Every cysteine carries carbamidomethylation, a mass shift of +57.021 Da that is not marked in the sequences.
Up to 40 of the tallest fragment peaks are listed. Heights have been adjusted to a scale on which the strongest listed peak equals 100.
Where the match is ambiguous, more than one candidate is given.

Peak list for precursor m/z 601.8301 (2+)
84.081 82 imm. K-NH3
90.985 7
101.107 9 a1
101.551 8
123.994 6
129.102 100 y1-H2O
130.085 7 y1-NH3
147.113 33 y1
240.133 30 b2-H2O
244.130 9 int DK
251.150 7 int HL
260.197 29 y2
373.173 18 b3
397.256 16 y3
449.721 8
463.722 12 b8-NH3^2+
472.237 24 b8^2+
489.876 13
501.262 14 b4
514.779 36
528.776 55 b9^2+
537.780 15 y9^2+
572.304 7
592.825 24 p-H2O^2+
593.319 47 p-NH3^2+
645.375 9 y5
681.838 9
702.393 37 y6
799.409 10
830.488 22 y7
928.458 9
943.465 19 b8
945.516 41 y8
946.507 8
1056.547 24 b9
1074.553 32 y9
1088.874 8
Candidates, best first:
  KEDKGFTHLK - 99%
Modifications: none; Explained intensity: 85%; Bonds covered: 8 of 9; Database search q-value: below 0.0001; From protein: Spore membrane component (BATR1942_09340, A0ABM5LYI6); Species: Bacillus atrophaeus; Measured neutral mass: 1201.646 Da; Order not fixed by the main ion series: F6-T7

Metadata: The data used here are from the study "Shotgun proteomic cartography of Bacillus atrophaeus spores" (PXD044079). The sample was taken from Bacillus atrophaeus ATCC 9372. Proteins were subjected to digestion with trypsin. Measured on Q Exactive HF.